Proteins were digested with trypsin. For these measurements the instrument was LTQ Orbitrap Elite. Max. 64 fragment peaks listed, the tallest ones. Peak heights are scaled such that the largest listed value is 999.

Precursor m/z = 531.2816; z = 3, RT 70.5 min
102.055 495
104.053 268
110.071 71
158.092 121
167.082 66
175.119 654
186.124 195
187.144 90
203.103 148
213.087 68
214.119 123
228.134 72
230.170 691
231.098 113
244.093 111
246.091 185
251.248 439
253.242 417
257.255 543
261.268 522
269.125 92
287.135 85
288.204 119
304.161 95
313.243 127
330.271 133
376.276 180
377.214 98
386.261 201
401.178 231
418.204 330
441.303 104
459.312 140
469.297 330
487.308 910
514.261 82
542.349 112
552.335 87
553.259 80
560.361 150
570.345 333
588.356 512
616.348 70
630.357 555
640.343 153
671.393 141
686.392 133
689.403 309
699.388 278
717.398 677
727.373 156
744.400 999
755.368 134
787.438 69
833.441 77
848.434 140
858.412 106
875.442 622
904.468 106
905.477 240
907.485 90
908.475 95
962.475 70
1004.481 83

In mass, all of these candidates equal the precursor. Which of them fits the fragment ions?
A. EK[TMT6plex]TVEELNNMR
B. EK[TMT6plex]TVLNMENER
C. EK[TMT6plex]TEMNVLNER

Result: C, EK[TMT6plex]TEMNVLNER. Matched b and y fragment ions: 5 for A, 7 for B and 12 for C.

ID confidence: 99%
Interpreted peaks: a1 (102.06), imm(M) (104.05), y1-NH3 (158.09), y1 (175.12), int(NV-CO) (186.12), int(TE-CO) (203.10), int(TE-H2O) (213.09), int(NV) (214.12), int(LN) (228.13), cleaved tag (230.17), int(TE) (231.10), int(NE) (244.09), int(MN) (246.09), y2-NH3 (287.14), y2 (304.16), y3-NH3 (401.18), y3 (418.20), a2 (459.31), b2-H2O (469.30), b2 (487.31), y4-NH3 (514.26), a3 (560.36), b3-H2O (570.35), b3 (588.36), y5 (630.36), a4 (689.40), b4-H2O (699.39), b4 (717.40), y6-NH3 (727.37), y6 (744.40), b5 (848.43), y7-NH3 (858.41), y7 (875.44), b6 (962.48), y8 (1004.48)